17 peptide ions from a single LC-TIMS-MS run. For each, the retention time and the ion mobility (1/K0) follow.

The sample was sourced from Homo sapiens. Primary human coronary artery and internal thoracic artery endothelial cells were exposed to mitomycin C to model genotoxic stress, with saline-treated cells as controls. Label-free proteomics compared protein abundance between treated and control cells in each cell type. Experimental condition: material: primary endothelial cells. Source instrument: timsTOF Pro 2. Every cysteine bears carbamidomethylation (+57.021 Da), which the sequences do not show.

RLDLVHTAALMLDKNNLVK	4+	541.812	51.3	0.881
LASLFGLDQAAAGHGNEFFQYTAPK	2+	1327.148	54.5	1.424
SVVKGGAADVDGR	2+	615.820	8.2	0.951
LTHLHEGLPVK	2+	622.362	14.6	0.946
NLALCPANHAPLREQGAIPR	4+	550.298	25.4	0.922
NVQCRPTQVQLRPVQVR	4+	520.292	19.4	0.876
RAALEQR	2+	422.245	5.4	0.800
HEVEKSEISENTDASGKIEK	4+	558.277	9.1	0.902
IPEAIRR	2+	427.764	9.4	0.796
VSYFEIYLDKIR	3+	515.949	51.0	0.835
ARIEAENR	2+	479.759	5.8	0.832
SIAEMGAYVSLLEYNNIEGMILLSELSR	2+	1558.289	64.1	1.480
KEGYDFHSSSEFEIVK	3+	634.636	27.7	0.888
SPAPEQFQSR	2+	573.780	11.2	0.884
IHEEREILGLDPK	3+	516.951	22.0	0.847
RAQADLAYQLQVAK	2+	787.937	24.2	1.078
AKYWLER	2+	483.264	17.0	0.837